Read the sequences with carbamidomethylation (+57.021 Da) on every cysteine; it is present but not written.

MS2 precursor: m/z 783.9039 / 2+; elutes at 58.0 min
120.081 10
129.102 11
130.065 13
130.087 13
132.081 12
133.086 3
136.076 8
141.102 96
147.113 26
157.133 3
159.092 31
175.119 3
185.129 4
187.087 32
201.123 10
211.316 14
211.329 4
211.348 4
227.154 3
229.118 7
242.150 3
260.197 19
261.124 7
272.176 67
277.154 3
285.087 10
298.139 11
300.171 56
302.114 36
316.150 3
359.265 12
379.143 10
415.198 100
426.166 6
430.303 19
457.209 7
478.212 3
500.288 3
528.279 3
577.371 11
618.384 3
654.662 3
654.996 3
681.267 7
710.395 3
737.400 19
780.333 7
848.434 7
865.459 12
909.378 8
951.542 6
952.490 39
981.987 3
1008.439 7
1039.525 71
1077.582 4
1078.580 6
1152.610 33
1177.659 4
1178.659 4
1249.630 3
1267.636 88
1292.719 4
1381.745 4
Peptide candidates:
- LWDLSSQCFAVLK	confident, 99%
Formula: C72H111N17O20S
Monoisotopic mass: 1565.7912 Da
Precursor error: +1.3 ppm
Backbone bonds with an ion: 11 of 12
Protein match: Uncharacterized WD repeat-containing protein sll0163 (sll0163, Q55563)
Precursor neutral mass: 1565.793 Da
Assigned peaks: 415.198 -> b3, 1267.636 -> y11, 1039.525 -> y9, 272.176 -> a2, 300.171 -> b2, 952.490 -> y8, 302.114 -> int. WD, 1152.610 -> y10, 159.092 -> W immonium, 147.113 -> y1, 260.197 -> y2, 737.400 -> y6, 430.303 -> y4, 130.087 -> y1-NH3, 865.459 -> y7, 359.265 -> y3, 129.102 -> y1-H2O, 577.371 -> y5, 298.139 -> int. DLS-H2O, 120.081 -> F immonium, 379.143 -> int. CFA, 201.123 -> int. LS, 229.118 -> int. DL, 848.434 -> y7-NH3, 500.288 -> a4, 1249.630 -> y11-H2O, 316.150 -> int. DLS, 478.212 -> int. CFAV, 528.279 -> b4

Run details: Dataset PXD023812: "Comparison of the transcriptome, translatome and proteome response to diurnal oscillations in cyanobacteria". Species of origin: Synechocystis sp. PCC 6803 substr. GT-I. Peptides were produced with trypsin as the protease. Data were collected with HCD fragmentation on Q Exactive HF.